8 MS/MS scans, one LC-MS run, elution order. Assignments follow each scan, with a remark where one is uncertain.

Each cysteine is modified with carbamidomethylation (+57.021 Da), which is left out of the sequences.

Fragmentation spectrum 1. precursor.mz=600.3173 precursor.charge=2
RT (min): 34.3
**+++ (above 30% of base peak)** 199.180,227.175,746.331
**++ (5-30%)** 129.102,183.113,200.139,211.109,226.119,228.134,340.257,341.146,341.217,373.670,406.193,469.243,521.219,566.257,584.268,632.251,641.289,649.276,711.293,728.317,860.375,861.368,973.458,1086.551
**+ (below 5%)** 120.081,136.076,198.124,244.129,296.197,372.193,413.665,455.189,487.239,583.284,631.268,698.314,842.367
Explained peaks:
m/z 198.124: internal PQ-CO
m/z 199.180: a2
m/z 200.139: internal LN-CO
m/z 226.119: internal PQ
m/z 227.175: b2
m/z 228.134: internal LN
m/z 244.129: internal DK
m/z 340.257: b3
m/z 341.146: internal PQD
m/z 341.217: internal LLN
m/z 373.670: y7^2
m/z 406.193: y4
m/z 455.189: internal NPQD
m/z 469.243: internal PQDK
m/z 521.219: y5
m/z 584.268: internal PQDKD
m/z 631.268: y6-H2O
m/z 632.251: y6-NH3
m/z 641.289: internal PQDKDG
m/z 649.276: y6
m/z 728.317: y7-H2O
m/z 746.331: y7
m/z 842.367: y8-H2O
m/z 860.375: y8
m/z 973.458: y9
m/z 1086.551: y10
Sequence: ILLNPQDKDGS (0.99)
Precursor mass error: +0.6 ppm
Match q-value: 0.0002

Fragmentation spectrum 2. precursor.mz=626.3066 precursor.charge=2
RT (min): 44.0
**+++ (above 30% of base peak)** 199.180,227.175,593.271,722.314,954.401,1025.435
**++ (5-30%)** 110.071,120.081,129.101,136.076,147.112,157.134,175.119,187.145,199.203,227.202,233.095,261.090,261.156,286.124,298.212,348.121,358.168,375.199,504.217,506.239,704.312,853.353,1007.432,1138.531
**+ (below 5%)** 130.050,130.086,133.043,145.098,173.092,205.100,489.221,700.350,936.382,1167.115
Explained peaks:
m/z 129.101: y1-H2O
m/z 130.086: y1-NH3
m/z 145.098: internal AT-CO
m/z 147.112: y1
m/z 173.092: internal AT
m/z 199.180: a2
m/z 205.100: internal TM-CO
m/z 227.175: b2
m/z 233.095: internal TM
m/z 261.090: internal ME
m/z 261.156: y3
m/z 298.212: b3
m/z 348.121: internal MES
m/z 358.168: y4-NH3
m/z 375.199: y4
m/z 504.217: y10-H2O^2
m/z 506.239: y5
m/z 593.271: y6
m/z 722.314: y7
m/z 853.353: y8
m/z 936.382: y9-H2O
m/z 954.401: y9
m/z 1007.432: y10-H2O
m/z 1025.435: y10
m/z 1138.531: y11
Sequence: LLATMESMNGGK (0.99)
Precursor mass error: -1.0 ppm
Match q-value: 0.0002

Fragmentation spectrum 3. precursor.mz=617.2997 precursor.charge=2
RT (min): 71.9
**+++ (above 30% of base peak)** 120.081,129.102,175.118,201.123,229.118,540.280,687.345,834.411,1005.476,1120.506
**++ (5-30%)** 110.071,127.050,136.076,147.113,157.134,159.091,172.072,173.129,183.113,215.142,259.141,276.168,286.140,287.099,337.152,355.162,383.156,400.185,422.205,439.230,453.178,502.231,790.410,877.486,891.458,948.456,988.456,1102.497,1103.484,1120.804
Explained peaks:
m/z 120.081: imm F
m/z 136.076: imm Y
m/z 172.072: internal GN
m/z 175.118: y1
m/z 201.123: a2
m/z 229.118: b2
m/z 259.141: y2-NH3
m/z 276.168: y2
m/z 286.140: b3
m/z 287.099: internal DGN
m/z 383.156: b4-NH3
m/z 400.185: b4
m/z 422.205: y3-NH3
m/z 439.230: y3
m/z 540.280: y4
m/z 687.345: y5
m/z 834.411: y6
m/z 948.456: y7
m/z 988.456: y8-NH3
m/z 1005.476: y8
m/z 1102.497: y9-H2O
m/z 1103.484: y9-NH3
m/z 1120.506: y9
Sequence: IDGNFFTYTR (0.99)
Precursor mass error: +1.8 ppm
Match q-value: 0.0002

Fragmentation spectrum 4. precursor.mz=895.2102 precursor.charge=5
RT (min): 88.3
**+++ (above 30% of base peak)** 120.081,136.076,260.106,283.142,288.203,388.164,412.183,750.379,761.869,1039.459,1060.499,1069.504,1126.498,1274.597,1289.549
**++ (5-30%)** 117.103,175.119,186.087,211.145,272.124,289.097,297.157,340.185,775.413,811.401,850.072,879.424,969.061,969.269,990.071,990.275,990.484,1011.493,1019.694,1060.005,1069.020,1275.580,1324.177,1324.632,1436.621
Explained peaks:
m/z 120.081: imm F
m/z 136.076: imm Y
m/z 175.119: y1
m/z 186.087: internal GQ
m/z 260.106: b2
m/z 283.142: internal PGQ
m/z 288.203: y2
m/z 289.097: internal CQ
m/z 340.185: internal PEI
m/z 388.164: b3
m/z 412.183: internal PGQE
m/z 750.379: y6
m/z 879.424: y7
m/z 1039.459: y8
m/z 1126.498: y9
m/z 1289.549: y10
m/z 1436.621: y11
Sequence: VCQPPPEILHGEHTLSHQDNFSPGQEVFYSCEPSYDLR via the M+2 peak (0.85)
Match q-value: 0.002

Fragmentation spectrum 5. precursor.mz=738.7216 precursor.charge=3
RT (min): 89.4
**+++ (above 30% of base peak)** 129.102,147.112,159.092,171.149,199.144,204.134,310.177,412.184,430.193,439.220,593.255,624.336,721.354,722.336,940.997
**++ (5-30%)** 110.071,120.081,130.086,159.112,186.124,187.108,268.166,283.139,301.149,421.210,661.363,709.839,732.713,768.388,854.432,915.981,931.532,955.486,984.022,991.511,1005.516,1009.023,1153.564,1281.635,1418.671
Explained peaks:
m/z 120.081: imm F
m/z 129.102: y1-H2O
m/z 130.086: y1-NH3
m/z 147.112: y1
m/z 159.092: imm W
m/z 186.124: y2-H2O
m/z 187.108: y2-NH3
m/z 204.134: y2
m/z 661.363: b5
m/z 732.713: prec-NH3^3
m/z 768.388: b13^2
m/z 931.532: y8
m/z 1005.516: b17^2
Sequence: YRDLLFGSGSWPRPYLTGK via the M+1 peak (0.90)
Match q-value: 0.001

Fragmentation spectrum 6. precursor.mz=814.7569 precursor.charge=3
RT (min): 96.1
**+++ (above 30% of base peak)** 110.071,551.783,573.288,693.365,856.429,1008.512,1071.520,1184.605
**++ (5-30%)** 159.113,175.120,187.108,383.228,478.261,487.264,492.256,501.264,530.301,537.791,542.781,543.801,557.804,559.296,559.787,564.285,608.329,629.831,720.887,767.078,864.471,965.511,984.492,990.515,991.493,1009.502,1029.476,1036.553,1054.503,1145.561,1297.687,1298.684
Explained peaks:
m/z 110.071: imm H
m/z 175.120: y1
m/z 530.301: y6
m/z 564.285: b10-H2O^2
m/z 573.288: b10^2
m/z 629.831: b11^2
m/z 693.365: y7
m/z 720.887: b13-H2O^2
m/z 856.429: y8
m/z 984.492: y9
m/z 990.515: b9-H2O
m/z 991.493: b9-NH3
m/z 1008.512: b9
m/z 1036.553: y19^2
m/z 1054.503: y10-NH3
m/z 1071.520: y10
m/z 1145.561: b10
m/z 1184.605: y11
m/z 1297.687: y12
m/z 1298.684: y12 13C
Sequence: (+43.01)-TPEPRPSLSHLLSQYYGAGVAR (0.35)

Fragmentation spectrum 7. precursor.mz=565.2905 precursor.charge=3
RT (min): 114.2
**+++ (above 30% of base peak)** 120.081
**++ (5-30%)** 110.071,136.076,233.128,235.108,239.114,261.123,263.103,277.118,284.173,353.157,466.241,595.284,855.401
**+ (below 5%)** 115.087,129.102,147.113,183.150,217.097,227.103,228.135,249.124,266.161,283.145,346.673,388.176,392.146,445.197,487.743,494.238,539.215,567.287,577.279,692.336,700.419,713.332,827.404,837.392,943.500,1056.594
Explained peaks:
m/z 110.071: imm H
m/z 120.081: imm F
m/z 129.102: y1-H2O
m/z 147.113: y1
m/z 228.135: internal LN
m/z 235.108: a2
m/z 249.124: internal FE-CO
m/z 263.103: b2
m/z 266.161: y2-H2O
m/z 277.118: internal FE
m/z 284.173: y2
m/z 392.146: internal DFE
m/z 539.215: b4
m/z 700.419: y6
m/z 943.500: y8
m/z 1056.594: y9
Sequence: FDFEVLNEGFLVHK (0.95)
Precursor mass error: -0.9 ppm
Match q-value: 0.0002

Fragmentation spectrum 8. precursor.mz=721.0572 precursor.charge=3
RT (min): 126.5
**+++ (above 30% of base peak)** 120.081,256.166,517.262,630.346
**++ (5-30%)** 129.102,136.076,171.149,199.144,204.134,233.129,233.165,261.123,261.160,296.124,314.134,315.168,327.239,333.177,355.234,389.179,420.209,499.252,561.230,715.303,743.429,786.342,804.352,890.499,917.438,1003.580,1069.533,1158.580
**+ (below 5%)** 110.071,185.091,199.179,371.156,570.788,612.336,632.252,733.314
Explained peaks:
m/z 120.081: imm F
m/z 129.102: y1-H2O
m/z 136.076: imm Y
m/z 171.149: a2
m/z 185.091: internal PS
m/z 199.144: b2
m/z 204.134: y2
m/z 233.129: internal PY-CO
m/z 233.165: internal LF-CO
m/z 256.166: b3
m/z 261.123: internal PY
m/z 261.160: internal LF
m/z 296.124: internal PSE-H2O
m/z 314.134: internal PSE
m/z 315.168: y3-H2O
m/z 327.239: a4
m/z 333.177: y3
m/z 355.234: b4
m/z 371.156: internal PSEG
m/z 389.179: internal PYQ
m/z 420.209: y4
m/z 499.252: y5-H2O
m/z 517.262: y5
m/z 561.230: internal PYQGN(+0.98)
m/z 612.336: y6-H2O
m/z 630.346: y6
m/z 743.429: y7
m/z 890.499: y8
m/z 1003.580: y9
m/z 1069.533: b11-H2O
m/z 1158.580: b12
Sequence: VVGVPYQGN(+0.98)ATALFILPSEGK (0.75) / VVGVPYQ(+0.98)GNATALFILPSEGK (0.20)
Positional isomers that this scan does not fully resolve.

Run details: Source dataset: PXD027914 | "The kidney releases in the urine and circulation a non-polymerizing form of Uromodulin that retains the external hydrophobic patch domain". Species sampled: Homo sapiens. Protease: trypsin. Acquired with HCD fragmentation.